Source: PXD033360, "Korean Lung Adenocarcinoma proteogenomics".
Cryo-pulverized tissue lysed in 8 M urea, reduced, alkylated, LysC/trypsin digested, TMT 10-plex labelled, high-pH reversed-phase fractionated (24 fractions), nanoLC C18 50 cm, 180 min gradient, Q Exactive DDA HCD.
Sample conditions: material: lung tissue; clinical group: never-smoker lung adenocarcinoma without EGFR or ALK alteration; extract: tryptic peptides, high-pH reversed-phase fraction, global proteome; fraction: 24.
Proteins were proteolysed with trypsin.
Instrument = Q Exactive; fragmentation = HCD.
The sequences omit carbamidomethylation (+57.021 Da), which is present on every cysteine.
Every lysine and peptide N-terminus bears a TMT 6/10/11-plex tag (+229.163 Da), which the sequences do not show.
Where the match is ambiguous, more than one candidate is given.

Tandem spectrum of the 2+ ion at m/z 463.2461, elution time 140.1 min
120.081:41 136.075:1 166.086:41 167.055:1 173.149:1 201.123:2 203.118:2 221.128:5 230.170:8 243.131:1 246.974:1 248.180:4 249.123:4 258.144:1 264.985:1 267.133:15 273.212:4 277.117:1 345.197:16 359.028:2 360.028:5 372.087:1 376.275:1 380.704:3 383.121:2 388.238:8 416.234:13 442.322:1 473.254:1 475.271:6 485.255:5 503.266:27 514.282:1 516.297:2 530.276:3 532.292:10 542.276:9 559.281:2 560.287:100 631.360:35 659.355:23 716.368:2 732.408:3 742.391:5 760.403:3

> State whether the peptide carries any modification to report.
Negative.

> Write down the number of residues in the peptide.
Peptide length = 7 residues.

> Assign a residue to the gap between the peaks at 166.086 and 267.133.
The gap comes to 101.047. The residue that fits is threonine (T), residue mass 101.048.

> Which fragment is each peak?
166.086 [y1], 267.133 [y2], 345.197 [b1], 416.234 [b2], 503.266 [b3], 560.287 [b4], 659.355 [b5], 760.403 [b6], 249.123 [y2-H2O], 485.255 [b3-H2O], 542.276 [b4-H2O], 742.391 [b6-H2O], 388.238 [a2], 475.271 [a3], 532.292 [a4], 631.360 [a5], 732.408 [a6], 201.123 [int(VT)], 258.144 [int(GVT)], 120.081 [immonium F], 230.170 [tag ion]

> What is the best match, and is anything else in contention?
DASGVTF (0.99)

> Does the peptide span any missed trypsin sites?
No missed sites.

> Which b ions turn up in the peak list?
b1, b2, b3, b4, b5 and b6.